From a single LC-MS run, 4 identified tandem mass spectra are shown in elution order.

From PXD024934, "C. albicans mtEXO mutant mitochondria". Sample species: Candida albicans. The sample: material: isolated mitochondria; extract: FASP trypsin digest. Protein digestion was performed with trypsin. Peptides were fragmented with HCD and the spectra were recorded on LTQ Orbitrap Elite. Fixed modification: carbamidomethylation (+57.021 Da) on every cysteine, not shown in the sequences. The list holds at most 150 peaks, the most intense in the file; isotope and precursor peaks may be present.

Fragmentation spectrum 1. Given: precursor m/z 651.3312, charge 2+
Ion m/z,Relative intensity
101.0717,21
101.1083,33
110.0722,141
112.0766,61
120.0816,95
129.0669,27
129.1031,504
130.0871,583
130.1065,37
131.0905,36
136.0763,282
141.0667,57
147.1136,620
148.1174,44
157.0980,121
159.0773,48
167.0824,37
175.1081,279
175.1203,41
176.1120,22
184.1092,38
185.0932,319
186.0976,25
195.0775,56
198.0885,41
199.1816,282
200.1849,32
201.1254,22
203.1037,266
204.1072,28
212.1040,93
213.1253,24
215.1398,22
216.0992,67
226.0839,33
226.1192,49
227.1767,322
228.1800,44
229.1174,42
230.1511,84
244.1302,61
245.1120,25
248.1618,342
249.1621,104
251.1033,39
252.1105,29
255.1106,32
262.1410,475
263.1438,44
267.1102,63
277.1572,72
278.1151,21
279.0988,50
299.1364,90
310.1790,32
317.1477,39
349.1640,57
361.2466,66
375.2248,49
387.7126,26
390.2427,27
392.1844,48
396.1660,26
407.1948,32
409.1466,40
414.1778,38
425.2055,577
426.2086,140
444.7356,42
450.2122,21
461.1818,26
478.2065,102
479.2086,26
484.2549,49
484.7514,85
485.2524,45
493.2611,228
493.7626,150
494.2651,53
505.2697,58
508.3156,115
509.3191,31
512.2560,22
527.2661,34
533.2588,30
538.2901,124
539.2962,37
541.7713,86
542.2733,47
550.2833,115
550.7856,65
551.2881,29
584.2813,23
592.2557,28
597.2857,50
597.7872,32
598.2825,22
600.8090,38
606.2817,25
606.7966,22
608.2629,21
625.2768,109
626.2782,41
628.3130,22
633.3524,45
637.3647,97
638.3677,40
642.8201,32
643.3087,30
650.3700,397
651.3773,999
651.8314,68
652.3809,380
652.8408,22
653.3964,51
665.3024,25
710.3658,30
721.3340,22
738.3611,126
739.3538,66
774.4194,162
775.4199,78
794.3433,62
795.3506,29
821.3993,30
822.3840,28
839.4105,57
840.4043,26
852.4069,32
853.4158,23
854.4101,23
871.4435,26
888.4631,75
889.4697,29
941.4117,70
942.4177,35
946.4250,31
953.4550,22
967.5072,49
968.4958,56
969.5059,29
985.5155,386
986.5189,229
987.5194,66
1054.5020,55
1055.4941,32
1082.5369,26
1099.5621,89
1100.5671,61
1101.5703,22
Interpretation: TTNPNHEFLTK - 99%
Theoretical neutral mass: 1300.6412 Da; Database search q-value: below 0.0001; Residues the ladder does not order: none
Fragment ions:
147.1136  y1
248.1618  y2
361.2466  y3
508.3156  y4
637.3647  y5
774.4194  y6
387.7126  y6++
888.4631  y7
444.7356  y7++
985.5155  y8
493.2611  y8++
1099.5621  y9
550.2833  y9++
600.8090  y10++
203.1037  b2
317.1477  b3
665.3024  b6
794.3433  b7
941.4117  b8
1054.5020  b9
129.1031  y1-H2O
130.0871  y1-NH3
230.1511  y2-H2O
310.1790  y5-H2O++
871.4435  y7-NH3
967.5072  y8-H2O
968.4958  y8-NH3
484.2549  y8-H2O++
484.7514  y8-NH3++
1082.5369  y9-NH3
541.7713  y9-NH3++
185.0932  b2-H2O
299.1364  b3-H2O
175.1081  a2
642.8201  precursor-NH3++
184.1092  internal NP-CO
198.0885  internal TN-H2O
212.1040  internal NP
215.1398  internal LT
216.0992  internal TN
252.1105  internal NH
267.1102  internal HE
349.1640  internal PNH
396.1660  internal HEF-H2O
414.1778  internal HEF
478.2065  internal PNHE
527.2661  internal HEFL
625.2768  internal PNHEF
738.3611  internal PNHEFL
101.1083  imm K
110.0722  imm H
120.0816  imm F
130.1065  y1-H2O 13C
131.0905  y1-NH3 13C
148.1174  y1 13C
176.1120  a2 13C
186.0976  b2-H2O 13C
204.1072  b2 13C
479.2086  internal PNHE 13C
485.2524  y8-NH3++ 13C
493.7626  y8++ 13C
494.2651  y8++ 13C2
509.3191  y4 13C
542.2733  y9-NH3++ 13C
550.7856  y9++ 13C
551.2881  y9++ 13C2
626.2782  internal PNHEF 13C
638.3677  y5 13C
775.4199  y6 13C
795.3506  b7 13C
889.4697  y7 13C
942.4177  b8 13C
969.5059  y8-NH3 13C
986.5189  y8 13C
987.5194  y8 13C2
1100.5671  y9 13C
1101.5703  y9 13C2

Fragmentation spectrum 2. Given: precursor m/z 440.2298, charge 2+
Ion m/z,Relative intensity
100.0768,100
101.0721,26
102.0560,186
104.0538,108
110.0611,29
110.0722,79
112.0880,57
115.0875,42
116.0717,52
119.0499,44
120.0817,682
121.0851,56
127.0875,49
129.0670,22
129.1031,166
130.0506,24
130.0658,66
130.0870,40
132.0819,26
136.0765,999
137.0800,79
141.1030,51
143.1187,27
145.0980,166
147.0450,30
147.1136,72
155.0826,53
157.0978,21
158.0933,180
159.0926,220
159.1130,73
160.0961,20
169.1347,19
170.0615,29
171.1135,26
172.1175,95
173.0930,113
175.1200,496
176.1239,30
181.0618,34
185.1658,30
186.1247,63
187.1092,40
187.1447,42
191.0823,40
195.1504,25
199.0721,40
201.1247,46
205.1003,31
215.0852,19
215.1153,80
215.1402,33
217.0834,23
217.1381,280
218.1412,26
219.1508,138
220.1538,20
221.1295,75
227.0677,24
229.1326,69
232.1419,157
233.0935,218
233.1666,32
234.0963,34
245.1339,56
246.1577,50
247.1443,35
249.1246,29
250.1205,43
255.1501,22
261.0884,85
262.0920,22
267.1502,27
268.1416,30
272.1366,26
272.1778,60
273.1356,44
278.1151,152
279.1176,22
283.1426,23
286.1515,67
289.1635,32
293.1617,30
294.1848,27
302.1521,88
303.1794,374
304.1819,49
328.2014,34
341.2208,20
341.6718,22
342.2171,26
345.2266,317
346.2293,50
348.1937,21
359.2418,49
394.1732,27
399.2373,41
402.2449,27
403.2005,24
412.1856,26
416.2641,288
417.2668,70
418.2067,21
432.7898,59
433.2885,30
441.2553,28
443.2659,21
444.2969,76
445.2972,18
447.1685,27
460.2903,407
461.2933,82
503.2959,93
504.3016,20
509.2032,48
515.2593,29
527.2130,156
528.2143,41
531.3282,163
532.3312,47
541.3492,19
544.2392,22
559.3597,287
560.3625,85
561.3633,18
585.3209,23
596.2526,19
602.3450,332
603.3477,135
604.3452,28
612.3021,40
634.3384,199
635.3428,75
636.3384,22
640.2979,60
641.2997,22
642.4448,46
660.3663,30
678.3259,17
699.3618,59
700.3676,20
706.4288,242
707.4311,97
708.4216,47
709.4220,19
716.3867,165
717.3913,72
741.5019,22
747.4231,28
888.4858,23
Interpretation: YNWIGAR - 99%
Theoretical neutral mass: 878.4399 Da; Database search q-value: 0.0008; Residues the ladder does not order: none
Fragment ions:
175.1200  y1
246.1577  y2
303.1794  y3
416.2641  y4
602.3450  y5
716.3867  y6
278.1151  b2
158.0933  y1-NH3
229.1326  y2-NH3
286.1515  y3-NH3
399.2373  y4-NH3
585.3209  y5-NH3
293.1617  y5-NH3++
699.3618  y6-NH3
261.0884  b2-NH3
447.1685  b3-NH3
250.1205  a2
112.0880  imm R-NH3
136.0765  imm Y
159.0926  imm W
137.0800  imm Y 13C
160.0961  imm W 13C
176.1239  y1 13C
262.0920  b2-NH3 13C
279.1176  b2 13C
304.1819  y3 13C
417.2668  y4 13C
603.3477  y5 13C
604.3452  y5 13C2
700.3676  y6-NH3 13C
717.3913  y6 13C
Looks chimeric with: MIMTLGGR [z=2] - y2 232.1419, b2 245.1339, y3 289.1635, y5 503.2959, y6 634.3384, y7 747.4231

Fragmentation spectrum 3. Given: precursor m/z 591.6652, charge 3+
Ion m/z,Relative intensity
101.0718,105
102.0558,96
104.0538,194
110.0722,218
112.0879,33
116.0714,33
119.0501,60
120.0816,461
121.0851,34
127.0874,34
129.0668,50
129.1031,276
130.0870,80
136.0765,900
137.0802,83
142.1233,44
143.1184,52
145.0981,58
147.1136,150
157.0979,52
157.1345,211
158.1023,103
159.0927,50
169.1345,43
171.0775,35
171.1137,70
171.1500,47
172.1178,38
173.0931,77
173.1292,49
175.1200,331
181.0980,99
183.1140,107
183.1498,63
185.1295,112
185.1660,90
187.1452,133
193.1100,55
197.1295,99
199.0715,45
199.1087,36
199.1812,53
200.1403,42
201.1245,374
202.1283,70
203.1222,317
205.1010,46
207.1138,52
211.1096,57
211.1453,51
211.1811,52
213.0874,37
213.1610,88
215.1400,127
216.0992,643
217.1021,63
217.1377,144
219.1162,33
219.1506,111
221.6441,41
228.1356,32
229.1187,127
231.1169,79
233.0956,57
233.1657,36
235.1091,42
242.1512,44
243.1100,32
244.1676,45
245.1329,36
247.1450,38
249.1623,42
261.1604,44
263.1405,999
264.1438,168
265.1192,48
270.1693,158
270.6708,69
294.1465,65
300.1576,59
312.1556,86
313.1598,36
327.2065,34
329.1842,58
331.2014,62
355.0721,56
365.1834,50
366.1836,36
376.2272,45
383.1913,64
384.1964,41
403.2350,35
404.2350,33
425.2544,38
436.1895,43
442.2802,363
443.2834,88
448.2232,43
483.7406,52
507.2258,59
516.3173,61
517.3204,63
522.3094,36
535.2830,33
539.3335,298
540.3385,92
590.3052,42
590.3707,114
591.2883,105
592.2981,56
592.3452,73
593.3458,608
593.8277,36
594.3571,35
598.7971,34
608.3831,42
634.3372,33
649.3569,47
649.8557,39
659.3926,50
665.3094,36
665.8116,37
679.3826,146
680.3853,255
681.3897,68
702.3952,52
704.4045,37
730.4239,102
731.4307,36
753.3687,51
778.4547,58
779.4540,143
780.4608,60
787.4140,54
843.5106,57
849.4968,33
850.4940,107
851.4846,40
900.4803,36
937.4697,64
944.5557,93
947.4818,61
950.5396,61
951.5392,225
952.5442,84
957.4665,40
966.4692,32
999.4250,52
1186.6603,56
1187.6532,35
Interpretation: ITMIQNQTLANELKR - 90%
Theoretical neutral mass: 1771.9615 Da; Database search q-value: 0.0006; Residues the ladder does not order: I1-T2, M3-Q5, N6-Q7, N11-K14
Fragment ions:
175.1200  y1
659.3926  y5
730.4239  y6
843.5106  y7
944.5557  y8
1186.6603  y10
593.8277  y10++
215.1400  b2
200.1403  y3-NH3++
197.1295  b2-H2O
187.1452  a2
101.0718  imm Q
102.0558  imm E
104.0538  imm M
112.0879  imm R-NH3
731.4307  y6 13C
1187.6532  y10 13C
Looks chimeric with: AIDMFVACEK [z=2] - y1 147.1136, b2 185.1295, b3 300.1576, y3 436.1895, y4 507.2258, y6 753.3687

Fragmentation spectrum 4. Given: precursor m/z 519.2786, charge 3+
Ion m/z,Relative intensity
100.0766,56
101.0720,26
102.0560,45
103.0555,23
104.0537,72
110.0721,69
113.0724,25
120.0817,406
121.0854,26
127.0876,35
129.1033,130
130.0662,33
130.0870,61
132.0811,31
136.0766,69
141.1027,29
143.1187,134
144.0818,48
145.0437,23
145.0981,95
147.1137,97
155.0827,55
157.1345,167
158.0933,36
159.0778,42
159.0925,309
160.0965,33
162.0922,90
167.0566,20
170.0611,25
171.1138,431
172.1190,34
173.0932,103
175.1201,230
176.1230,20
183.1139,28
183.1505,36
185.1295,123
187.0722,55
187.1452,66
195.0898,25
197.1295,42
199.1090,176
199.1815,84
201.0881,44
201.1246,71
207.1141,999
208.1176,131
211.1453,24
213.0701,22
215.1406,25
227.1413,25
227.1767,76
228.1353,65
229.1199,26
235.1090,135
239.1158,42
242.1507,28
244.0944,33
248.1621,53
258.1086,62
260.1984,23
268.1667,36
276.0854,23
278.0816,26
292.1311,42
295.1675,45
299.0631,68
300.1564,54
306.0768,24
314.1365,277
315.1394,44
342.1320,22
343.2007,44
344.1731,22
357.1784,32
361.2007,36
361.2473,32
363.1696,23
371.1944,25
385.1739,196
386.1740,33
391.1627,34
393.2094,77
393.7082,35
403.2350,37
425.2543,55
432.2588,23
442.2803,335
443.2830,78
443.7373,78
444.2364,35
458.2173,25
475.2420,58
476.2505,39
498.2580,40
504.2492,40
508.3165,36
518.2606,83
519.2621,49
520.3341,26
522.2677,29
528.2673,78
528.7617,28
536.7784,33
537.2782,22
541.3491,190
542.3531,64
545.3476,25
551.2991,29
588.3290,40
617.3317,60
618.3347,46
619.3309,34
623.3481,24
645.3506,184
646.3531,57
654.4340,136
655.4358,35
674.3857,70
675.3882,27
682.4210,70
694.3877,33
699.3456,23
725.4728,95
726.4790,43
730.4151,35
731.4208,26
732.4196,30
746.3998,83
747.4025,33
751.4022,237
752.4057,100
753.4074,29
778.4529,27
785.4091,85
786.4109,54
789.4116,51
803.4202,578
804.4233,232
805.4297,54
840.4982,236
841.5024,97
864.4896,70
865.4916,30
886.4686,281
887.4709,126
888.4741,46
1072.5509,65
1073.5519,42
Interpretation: IAEGIWPDEIKER - 99%
Theoretical neutral mass: 1554.8042 Da; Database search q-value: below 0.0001; Residues the ladder does not order: I1-A2, E3-G4, K11-E12
Fragment ions:
175.1201  y1
432.2588  y3
545.3476  y4
674.3857  y5
789.4116  y6
886.4686  y7
443.7373  y7++
1072.5509  y8
536.7784  y8++
185.1295  b2
371.1944  b4
158.0933  y1-NH3
528.2673  y8-NH3++
157.1345  a2
343.2007  a4
102.0560  imm E
159.0925  imm W
160.0965  imm W 13C
176.1230  y1 13C
444.2364  y7++ 13C
537.2782  y8++ 13C
675.3882  y5 13C
887.4709  y7 13C
888.4741  y7 13C2
1073.5519  y8 13C